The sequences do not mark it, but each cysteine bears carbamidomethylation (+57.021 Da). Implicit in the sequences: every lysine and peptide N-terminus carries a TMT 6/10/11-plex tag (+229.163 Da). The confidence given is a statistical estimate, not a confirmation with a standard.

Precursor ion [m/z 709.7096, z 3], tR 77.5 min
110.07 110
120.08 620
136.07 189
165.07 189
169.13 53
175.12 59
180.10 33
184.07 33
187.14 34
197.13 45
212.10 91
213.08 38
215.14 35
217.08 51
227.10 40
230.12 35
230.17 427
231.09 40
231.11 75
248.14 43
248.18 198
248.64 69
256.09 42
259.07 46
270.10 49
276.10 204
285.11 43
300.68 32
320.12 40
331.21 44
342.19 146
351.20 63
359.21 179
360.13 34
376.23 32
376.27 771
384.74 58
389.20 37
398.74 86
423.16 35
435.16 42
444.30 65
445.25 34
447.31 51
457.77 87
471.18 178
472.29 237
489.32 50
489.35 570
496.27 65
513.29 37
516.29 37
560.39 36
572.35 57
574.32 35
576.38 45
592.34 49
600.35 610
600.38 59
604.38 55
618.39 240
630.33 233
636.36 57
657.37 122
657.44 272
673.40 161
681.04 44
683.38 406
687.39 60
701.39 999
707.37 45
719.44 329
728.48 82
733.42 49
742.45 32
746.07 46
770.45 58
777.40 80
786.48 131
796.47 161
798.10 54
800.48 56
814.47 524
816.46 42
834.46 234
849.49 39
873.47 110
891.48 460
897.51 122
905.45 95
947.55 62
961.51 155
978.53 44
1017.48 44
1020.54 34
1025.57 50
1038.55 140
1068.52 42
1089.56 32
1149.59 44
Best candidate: EIQTIM[+15.9949]QFGDTEIK
Conf.: confident, 99%
Elemental formula: C88[13C]8H157N19[15N]2O30S
Mass error: -12.5 ppm
Explained intensity: 66%
Bond coverage: 13 of 13
Observed mass: 2126.107 Da
Order taken from the database: none
Peak assignments: 120.08 = imm. F; 187.14 = internal TI-CO; 197.13 = internal TI-H2O; 213.08 = internal TE-H2O; 215.14 = internal TI; 217.08 = internal DT; 230.17 = whole tag; 231.09 = internal TE; 276.10 = internal M[+15.9949]Q; 320.12 = internal FGD; 331.21 = a1+; 359.21 = b1+; 376.27 = y1+; 423.16 = internal M[+15.9949]QF; 444.30 = a2+; 472.29 = b2+; 489.35 = y2+; 572.35 = a3+; 600.35 = b3+; 600.38 = y3-H2O+; 618.39 = y3+; 673.40 = a4+; 683.38 = b4-H2O+; 701.39 = b4+; 719.44 = y4+; 786.48 = a5+; 796.47 = b5-H2O+; 814.47 = b5+; 816.46 = y5-H2O+; 834.46 = y5+; 873.47 = y6-H2O+; 891.48 = y6+; 897.51 = b6-CH4SO+; 961.51 = b6+; 1020.54 = y7-H2O+; 1025.57 = b7-CH4SO+; 1038.55 = y7+; 1089.56 = b7+; 1149.59 = y8-NH3+

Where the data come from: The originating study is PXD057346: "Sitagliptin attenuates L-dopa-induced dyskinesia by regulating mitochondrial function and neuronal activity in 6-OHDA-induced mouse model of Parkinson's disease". Species: Mus musculus. The study tests whether sitagliptin, an antidiabetic drug, reduces L-dopa-induced dyskinesia in a mouse model of Parkinson's disease made by unilateral 6-OHDA lesion. Lesioned mice received L-dopa with vehicle or with sitagliptin for 11 days, and striatal proteomes were compared by TMT 11-plex labelling with high-pH fractionation. Sample conditions: run type: fraction series; material: striatum; mixed conditions: vehicle + L-dopa and sitagliptin + L-dopa; fraction: fraction 01. Peptides were produced with trypsin as the protease. The instrument was Orbitrap Exploris 240, and the fragmentation method was HCD.